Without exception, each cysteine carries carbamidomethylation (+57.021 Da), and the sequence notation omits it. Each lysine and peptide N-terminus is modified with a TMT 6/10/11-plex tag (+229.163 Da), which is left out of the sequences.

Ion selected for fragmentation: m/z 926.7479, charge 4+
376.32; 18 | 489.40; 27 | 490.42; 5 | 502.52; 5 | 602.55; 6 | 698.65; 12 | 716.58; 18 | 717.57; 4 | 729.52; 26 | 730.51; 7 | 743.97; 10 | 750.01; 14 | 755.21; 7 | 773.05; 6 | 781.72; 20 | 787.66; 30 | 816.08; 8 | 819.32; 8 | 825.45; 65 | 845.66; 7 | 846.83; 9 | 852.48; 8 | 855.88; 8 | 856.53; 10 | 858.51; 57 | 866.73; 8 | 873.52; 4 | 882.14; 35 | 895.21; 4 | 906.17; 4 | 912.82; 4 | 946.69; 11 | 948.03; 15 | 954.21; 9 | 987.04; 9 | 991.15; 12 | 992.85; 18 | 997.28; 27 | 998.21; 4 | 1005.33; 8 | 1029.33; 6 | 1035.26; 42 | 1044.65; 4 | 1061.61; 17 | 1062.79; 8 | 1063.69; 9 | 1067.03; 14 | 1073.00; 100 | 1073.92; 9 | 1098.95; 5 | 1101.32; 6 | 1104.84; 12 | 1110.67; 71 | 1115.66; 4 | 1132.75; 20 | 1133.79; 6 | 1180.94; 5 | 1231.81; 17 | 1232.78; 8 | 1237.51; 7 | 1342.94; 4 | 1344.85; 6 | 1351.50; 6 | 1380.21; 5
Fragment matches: 376.32 (y1) | 489.40 (y2) | 490.42 (y2+i) | 502.52 (b7^2) | 602.55 (y3) | 698.65 (b10^2 or y4-H2O) | 716.58 (y4) | 717.57 (y4+i) | 729.52 (b5) | 730.51 (b5+i) | 750.01 (b18^3) | 755.21 (b11^2) | 787.66 (b19^3) | 825.45 (b20^3) | 845.66 (y5) | 855.88 (b13^2) | 858.51 (b21^3) | 882.14 (b22^3) | 946.69 (y6) | 954.21 (b24^3) | 992.85 (y24^3) | 1005.33 (b16^2) | 1035.26 (b26^3) | 1044.65 (y7-NH3) | 1061.61 (y7) | 1062.79 (y7+i) | 1073.00 (b27^3) | 1098.95 (y18^2) | 1110.67 (b28^3) | 1132.75 (y8) | 1133.79 (y8+i) | 1180.94 (b19^2) | 1231.81 (y9) | 1232.78 (y9+i) | 1237.51 (b20^2) | 1344.85 (y10) | 1351.50 (y22^2)
Possible sequences:
1) TAVIDHHNYDISDLGQHTLIVADTENLLK	0.99
Mods: only the fixed ones
Formula: C158[13C]8H265N41[15N]2O52
Theoretical neutral mass: 3702.9623 Da
Error: +0.1 ppm
Intensity explained: 75%
Cleavages seen: 16 of 28
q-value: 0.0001
From protein: Dolichyl-diphosphooligosaccharide--protein glycosyltransferase 48 kDa subunit (DDOST, P39656)
Organism: Homo sapiens
Stretches of unproven order: T1-D5, N8-I11, S12-D13, L14-Q16, H17-T18

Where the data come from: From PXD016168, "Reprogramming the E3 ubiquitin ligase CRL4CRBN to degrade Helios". The specimen is from Homo sapiens. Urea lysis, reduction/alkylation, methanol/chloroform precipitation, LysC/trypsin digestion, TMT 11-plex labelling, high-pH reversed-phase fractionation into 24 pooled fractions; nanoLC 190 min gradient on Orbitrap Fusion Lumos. The sample: run type: fraction series; strain: Jurkat; material: cells; health: T-cell acute lymphoblastic leukemia cell line; time: 4 hours; tmt channels: vehicle (DMSO) x3, ALV1 1 µM, ALV2 1 µM; fraction: 12. Proteolytic enzyme: trypsin. Which instrument and fragmentation? Orbitrap Fusion Lumos and CID. Fragments were measured at unit resolution, so match them within 0.5 m/z.